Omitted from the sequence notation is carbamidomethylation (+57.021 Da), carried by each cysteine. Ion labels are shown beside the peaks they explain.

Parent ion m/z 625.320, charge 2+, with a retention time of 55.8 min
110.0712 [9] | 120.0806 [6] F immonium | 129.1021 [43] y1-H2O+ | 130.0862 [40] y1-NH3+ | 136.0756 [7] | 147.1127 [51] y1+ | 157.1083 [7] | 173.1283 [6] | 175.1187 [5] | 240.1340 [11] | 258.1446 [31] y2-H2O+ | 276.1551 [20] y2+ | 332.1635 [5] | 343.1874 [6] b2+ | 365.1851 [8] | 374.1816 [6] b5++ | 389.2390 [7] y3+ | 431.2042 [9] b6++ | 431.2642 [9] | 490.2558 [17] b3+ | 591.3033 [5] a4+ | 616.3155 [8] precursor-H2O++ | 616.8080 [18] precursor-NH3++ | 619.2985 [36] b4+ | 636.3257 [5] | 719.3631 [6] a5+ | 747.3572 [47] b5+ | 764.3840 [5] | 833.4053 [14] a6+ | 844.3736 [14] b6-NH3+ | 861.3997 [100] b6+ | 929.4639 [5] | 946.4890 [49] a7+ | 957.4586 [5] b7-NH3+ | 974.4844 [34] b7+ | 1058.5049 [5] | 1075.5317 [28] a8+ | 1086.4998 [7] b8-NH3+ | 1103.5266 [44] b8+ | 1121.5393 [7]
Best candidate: RWFEQNLEK 0.99
Modified residues: none
Molecular formula: C57H84N16O16
Monoisotopic mass: 1248.6251 Da
Intensity explained: 87%
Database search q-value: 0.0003
Stretches of unproven order: R1-W2

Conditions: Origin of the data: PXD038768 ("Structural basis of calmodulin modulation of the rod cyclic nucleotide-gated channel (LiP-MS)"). Organism of origin: Bos taurus. The sample: material: rod outer segment membranes. Proteins were subjected to digestion with trypsin. Mass spectrometer Orbitrap Exploris 480, fragmentation HCD.